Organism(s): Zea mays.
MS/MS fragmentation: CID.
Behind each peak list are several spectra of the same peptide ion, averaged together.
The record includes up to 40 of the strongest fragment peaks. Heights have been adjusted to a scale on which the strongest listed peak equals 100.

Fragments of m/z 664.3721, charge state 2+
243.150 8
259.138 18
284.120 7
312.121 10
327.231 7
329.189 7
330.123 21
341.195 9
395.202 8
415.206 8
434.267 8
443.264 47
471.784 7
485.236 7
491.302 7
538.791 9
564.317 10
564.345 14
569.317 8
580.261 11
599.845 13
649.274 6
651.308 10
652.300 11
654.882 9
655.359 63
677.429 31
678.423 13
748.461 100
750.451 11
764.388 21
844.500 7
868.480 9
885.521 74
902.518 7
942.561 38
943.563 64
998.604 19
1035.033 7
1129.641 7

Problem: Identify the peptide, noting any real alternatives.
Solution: EAELHALYLLR [firm, 99%]

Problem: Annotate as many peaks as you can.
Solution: 748.461 is y6; 885.521 is y7; 655.359 is p-H2O^2+; 443.264 is y7^2+; 677.429 is y5; 330.123 is b3; 764.388 is b7; 998.604 is y8; 564.345 is y4; 599.845 is y10^2+; 678.423 is y5 13C; 580.261 is b5; 651.308 is b6; 312.121 is b3-H2O

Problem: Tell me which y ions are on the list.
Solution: y4, y5, y6, y7, y8 and y10.

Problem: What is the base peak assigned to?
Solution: The ion y6 accounts for m/z 748.461: the last 6 residues (ALYLLR), charge 1+.